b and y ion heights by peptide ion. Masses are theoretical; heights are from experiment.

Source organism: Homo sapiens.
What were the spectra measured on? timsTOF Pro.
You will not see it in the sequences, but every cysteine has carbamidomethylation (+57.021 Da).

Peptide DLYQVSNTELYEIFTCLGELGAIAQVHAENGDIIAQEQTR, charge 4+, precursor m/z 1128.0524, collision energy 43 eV
904.95|619 "y16^2"
940.47|999 "y17^2"
958.53|761 "y8"
997.01|274 "y18^2"
1061.04|773 "y20^2"
1117.58|701 "y21^2"
1182.10|844 "y22^2"
1210.61|404 "y23^2"
1267.15|155 "y24^2"
1397.69|131 "y26^2"

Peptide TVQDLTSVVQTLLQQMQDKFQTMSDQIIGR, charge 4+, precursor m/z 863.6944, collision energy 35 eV
557.29|999 "b5"
788.43|768 "y7"
919.47|476 "y8"
943.51|461 "b9"
963.46|446 "y16^2"
1020.51|922 "y9"
1027.49|753 "y17^2"
1148.57|738 "y10"
1172.62|953 "b11"

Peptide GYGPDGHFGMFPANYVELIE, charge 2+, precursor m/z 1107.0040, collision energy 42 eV
261.14|931 "y2"
278.11|203 "b3"
374.23|898 "y3"
490.19|694 "b5"
503.27|762 "y4"
602.34|372 "y5"
684.27|999 "b7"
831.34|186 "b8"
1047.54|339 "y9"
1166.47|830 "b11"
1263.53|390 "b12"
1448.61|677 "b14"
1611.67|372 "b15"

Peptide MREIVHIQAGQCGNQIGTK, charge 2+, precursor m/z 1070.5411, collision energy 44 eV
418.27|999 "y4"
717.39|514 "y7"
766.40|913 "b6"
877.42|885 "y8"
1078.58|628 "b9"
1374.68|913 "y13"

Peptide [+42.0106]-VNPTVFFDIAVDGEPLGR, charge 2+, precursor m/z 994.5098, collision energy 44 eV
232.14|256 "y2"
256.13|266 "b2"
345.22|226 "y3"
353.18|330 "b3"
442.28|945 "y4"
454.23|251 "b4"
553.30|709 "b5"
571.32|271 "y5"
628.34|999 "y6"
700.37|384 "b6"
743.37|521 "y7"
842.44|369 "y8"
847.43|59 "b7"
913.47|197 "y9"
962.46|98 "b8"
1026.56|305 "y10"
1075.55|202 "b9"
1141.58|261 "y11"
1146.58|295 "b10"
1245.65|44 "b11"
1288.65|399 "y12"
1417.70|98 "b13"
1435.72|354 "y13"
1534.79|256 "y14"
1635.84|261 "y15"